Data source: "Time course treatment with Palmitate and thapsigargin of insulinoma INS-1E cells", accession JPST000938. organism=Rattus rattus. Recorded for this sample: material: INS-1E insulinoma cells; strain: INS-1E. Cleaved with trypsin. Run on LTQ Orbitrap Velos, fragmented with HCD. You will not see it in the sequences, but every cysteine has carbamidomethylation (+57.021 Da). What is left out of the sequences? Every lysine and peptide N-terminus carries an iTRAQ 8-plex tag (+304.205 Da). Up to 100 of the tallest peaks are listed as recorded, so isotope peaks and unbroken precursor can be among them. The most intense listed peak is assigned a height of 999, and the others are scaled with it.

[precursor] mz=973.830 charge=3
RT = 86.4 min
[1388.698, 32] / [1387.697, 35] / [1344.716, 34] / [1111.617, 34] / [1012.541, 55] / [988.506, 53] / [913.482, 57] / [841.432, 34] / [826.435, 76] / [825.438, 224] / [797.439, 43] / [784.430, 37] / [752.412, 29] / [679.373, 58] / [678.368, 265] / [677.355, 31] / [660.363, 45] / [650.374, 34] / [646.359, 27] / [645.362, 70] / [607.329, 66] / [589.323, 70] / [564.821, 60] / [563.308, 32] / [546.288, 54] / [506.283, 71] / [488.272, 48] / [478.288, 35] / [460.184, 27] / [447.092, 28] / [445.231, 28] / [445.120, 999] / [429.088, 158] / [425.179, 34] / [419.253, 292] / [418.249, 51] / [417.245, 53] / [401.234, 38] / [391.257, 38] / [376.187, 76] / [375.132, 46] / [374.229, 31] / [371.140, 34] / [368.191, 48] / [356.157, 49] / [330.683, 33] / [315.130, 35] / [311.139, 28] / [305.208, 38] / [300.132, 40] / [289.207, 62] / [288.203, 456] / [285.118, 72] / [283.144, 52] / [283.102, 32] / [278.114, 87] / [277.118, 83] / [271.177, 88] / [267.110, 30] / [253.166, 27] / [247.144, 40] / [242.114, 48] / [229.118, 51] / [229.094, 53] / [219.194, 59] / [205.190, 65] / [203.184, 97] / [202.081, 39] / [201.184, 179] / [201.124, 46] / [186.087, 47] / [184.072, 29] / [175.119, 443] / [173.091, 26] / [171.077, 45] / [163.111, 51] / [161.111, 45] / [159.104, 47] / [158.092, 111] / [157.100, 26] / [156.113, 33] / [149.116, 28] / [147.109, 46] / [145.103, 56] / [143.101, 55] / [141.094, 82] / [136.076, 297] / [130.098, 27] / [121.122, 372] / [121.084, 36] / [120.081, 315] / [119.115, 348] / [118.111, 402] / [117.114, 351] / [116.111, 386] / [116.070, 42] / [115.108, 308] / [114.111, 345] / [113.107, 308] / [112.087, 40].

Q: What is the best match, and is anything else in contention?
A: NSTAFYNNAEVFEVVERVEELR
Match confidence: confident
Close rivals: n/a

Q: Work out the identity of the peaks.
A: y1 (175.119), y2 (288.203), y3 (417.245), y4 (546.288), y5 (645.362), y6^2 (401.234), y9^2 (564.821), y12^2 (752.412), b1 (419.253), b2 (506.283), b3 (607.329), b4 (678.368), b5 (825.438), b6 (988.506), y1-NH3 (158.092), y2-NH3 (271.177), y6-NH3 (784.430), y7-NH3 (913.482), y8-NH3 (1012.541), y9-NH3 (1111.617), y11-NH3 (1387.697), b2-H2O (488.272), b3-H2O (589.323), b4-H2O (660.363), a1 (391.257), a2 (478.288), a4 (650.374), a5 (797.439), int(TA) (173.091), int(NA) (186.087), int(EV-CO) (201.124), int(NN) (229.094), int(EV) (229.118), int(VF) (247.144), int(FE) (277.118), int(YN) (278.114), int(FY-CO) (283.144), int(NNA) (300.132), int(FY) (311.139), int(NAE) (315.130), int(EVF) (376.187), int(FYN) (425.179), immonium R-NH3 (112.087), immonium Y (136.076), whole tag (305.208), reporter ion (113.107), reporter ion (114.111), reporter ion (115.108), reporter ion (116.111), reporter ion (117.114), reporter ion (118.111), reporter ion (119.115), reporter ion (121.122), y2 M+1 (289.207), y5 M+1 (646.359), b4 M+1 (679.373), b5 M+1 (826.435), y11-NH3 M+1 (1388.698)

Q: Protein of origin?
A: Helicase with zinc finger (Helz, A0A8I6AMR5, Rattus norvegicus), residues 931 to 952; number of other genes with the same peptide: 1.

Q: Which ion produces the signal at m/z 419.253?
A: Ion b1 is the peak at m/z 419.253: the first residue (N), charge 1+.

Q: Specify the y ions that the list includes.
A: y1, y2, y3, y4, y5, y6, y9 and y12.